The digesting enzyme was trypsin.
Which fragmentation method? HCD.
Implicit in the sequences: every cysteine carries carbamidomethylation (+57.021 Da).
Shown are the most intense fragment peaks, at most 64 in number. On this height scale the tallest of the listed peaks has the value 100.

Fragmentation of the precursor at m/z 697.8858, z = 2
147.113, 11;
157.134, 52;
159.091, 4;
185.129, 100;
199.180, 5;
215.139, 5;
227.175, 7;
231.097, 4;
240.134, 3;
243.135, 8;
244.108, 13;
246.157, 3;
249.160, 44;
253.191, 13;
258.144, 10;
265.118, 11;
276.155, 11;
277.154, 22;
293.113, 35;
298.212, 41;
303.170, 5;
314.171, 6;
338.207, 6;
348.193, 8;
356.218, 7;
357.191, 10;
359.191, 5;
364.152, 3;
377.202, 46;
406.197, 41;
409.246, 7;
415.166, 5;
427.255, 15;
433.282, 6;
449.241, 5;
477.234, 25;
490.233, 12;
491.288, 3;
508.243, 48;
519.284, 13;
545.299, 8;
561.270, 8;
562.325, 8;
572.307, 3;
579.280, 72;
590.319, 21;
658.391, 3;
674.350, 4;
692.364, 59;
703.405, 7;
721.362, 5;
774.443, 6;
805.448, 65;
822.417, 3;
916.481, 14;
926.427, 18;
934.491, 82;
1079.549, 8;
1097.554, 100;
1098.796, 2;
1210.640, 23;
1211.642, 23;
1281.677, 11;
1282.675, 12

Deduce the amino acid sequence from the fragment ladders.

The precursor, m/z 697.8858 with charge state 2+, has neutral mass 1393.757 Da.

y ions, from the C-terminus, starting at water plus a proton (19.018):
y1 147.113: +128.095 = K
y2 276.155: +129.042 = E
y3 377.202: +101.047 = T
y4 508.243: +131.041 = M
y5 579.280: +71.037 = A
y6 692.364: +113.084 = L/I
y7 805.448: +113.084 = L/I
y8 934.491: +129.043 = E
y9 1097.554: +163.063 = Y
y10 1210.640: +113.086 = L/I
y11 1281.677: +71.037 = A
End of the y ladder to MH+: 113.09 = L/I

Reading from the N-terminal end, the b series starts at a proton (1.007):
b2 185.129: +184.122 = a gap that may be A + L/I (this step gives no order)
b3 298.212: +113.083 = L/I
b5 590.319: +292.107 = a gap that may be E + Y (this step gives no order)
b6 703.405: +113.086 = L/I

The peptide in the match is LAIYELLAMTEK, at 1393.753 Da by calculation. The ladders do not distinguish L from I.

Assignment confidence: 99%
Ions assigned: 185.129 [b2], 1097.554 [y9], 934.491 [y8], 579.280 [y5], 805.448 [y7], 692.364 [y6], 157.134 [a2], 508.243 [y4], 377.202 [y3], 249.160 [internal IY-CO], 298.212 [b3], 406.197 [internal IYE], 293.113 [internal YE], 477.234 [internal AIYE], 1211.642 [y10+i], 1210.640 [y10], 277.154 [internal IY], 590.319 [b5], 427.255 [internal ELLA], 916.481 [y8-H2O], 519.284 [internal IYEL], 490.233 [y4-H2O], 1282.675 [y11+i], 276.155 [y2], 1281.677 [y11], 265.118 [internal YE-CO], 147.113 [y1], 258.144 [y2-H2O], 562.325 [a5], 243.135 [internal EL], 348.193 [internal AIY], 561.270 [y5-H2O], 1079.549 [y9-H2O], 703.405 [b6], 356.218 [internal ELL], 227.175 [internal LL], 338.207 [internal ELL-H2O], 215.139 [internal EL-CO], 359.191 [y3-H2O], 199.180 [internal LL-CO], 231.097 [internal TE], 674.350 [y6-H2O], 572.307 [b5-H2O]